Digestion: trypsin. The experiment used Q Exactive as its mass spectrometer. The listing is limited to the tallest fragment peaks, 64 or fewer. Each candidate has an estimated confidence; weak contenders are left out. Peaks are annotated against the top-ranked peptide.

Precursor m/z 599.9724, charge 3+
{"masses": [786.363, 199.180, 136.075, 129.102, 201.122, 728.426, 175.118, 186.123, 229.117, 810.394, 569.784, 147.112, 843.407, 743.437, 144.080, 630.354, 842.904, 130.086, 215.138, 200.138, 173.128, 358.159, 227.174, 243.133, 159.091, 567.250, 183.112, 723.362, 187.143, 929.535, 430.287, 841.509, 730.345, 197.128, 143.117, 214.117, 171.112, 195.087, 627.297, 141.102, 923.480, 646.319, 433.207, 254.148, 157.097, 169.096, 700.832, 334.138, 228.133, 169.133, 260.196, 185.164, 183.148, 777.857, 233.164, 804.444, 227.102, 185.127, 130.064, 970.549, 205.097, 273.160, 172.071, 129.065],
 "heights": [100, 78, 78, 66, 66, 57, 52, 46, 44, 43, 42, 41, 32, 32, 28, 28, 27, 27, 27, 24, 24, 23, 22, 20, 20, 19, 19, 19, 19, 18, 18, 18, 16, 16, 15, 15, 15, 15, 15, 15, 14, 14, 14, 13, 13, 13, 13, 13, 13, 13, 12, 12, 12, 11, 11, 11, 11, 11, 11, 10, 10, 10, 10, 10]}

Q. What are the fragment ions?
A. [(175.118, "y1"), (430.287, "y3"), (273.160, "y4 2+"), (569.784, "y9 2+"), (627.297, "y10 2+"), (700.832, "y11 2+"), (786.363, "y13 2+"), (842.904, "y14 2+"), (227.174, "b2"), (730.345, "y6-NH3"), (777.857, "y13-NH3 2+"), (199.180, "a2"), (843.407, "y14 2+ iso1")]

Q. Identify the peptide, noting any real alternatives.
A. LLGNFDMFLSDDRVR
Match confidence: confident
Also possible: none close

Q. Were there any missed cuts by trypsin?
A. The count is 1, after R13.